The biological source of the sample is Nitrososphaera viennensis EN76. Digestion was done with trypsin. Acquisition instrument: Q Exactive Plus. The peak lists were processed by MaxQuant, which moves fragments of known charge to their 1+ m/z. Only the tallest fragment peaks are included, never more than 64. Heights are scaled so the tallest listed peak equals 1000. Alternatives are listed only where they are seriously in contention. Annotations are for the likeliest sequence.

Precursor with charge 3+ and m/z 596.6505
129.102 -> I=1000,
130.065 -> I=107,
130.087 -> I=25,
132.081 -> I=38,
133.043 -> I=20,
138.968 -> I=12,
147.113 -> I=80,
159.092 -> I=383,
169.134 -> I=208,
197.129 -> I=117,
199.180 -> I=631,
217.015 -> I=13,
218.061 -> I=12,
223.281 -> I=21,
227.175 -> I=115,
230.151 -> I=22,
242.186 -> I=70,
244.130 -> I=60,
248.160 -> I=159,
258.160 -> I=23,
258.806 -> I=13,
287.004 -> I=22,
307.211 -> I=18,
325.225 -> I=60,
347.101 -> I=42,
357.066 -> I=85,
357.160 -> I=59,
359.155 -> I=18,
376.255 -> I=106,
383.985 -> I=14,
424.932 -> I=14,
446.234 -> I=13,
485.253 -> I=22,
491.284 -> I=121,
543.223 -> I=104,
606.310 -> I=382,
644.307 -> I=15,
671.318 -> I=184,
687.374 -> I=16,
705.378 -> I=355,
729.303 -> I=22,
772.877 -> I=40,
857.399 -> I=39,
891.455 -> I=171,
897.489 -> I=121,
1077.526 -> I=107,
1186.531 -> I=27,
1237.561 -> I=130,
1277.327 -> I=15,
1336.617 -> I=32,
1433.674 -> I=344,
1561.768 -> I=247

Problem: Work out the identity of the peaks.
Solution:
mz,ion
147.113,y(1)
248.160,y(2)
376.255,y(3)
491.284,y(4)
606.310,y(5)
705.378,y(6)
891.455,y(7)
446.234,y(7) 2+
1077.526,y(9)
1237.561,y(10)
1336.617,y(11)
1433.674,y(12)
1561.768,y(13)
227.175,b(2)
897.489,b(8)
129.102,y(1)-H2O
130.087,y(1)-NH3
230.151,y(2)-H2O
687.374,y(6)-H2O
772.877,y(13)-NH3 2+
169.134,b(3)-H2O 2+
199.180,a(2)
197.129,internal PV
218.061,internal C[+57.0215]G
242.186,internal IK
244.130,internal DK
325.225,internal KPV
347.101,internal C[+57.0215]GE
357.160,internal PVC[+57.0215]
359.155,internal DDK
485.253,internal KPVC[+57.0215]
543.223,internal PVC[+57.0215]GE
729.303,internal PVC[+57.0215]GEW
133.043,Imm-C(cam)
159.092,Imm-W

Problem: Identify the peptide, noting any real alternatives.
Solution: {"IIKPVC[+57.0215]GEWVDDKTK": "99%"}

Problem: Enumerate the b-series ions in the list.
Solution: b2 and b8.

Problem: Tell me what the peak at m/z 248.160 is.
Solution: m/z 248.160: y(2), the last 2 residues (TK), charge 1+.

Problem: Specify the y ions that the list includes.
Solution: y1, y2, y3, y4, y5, y6, y7, y9, y10, y11, y12 and y13.

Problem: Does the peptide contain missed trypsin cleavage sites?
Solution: 1, C-terminal to K13.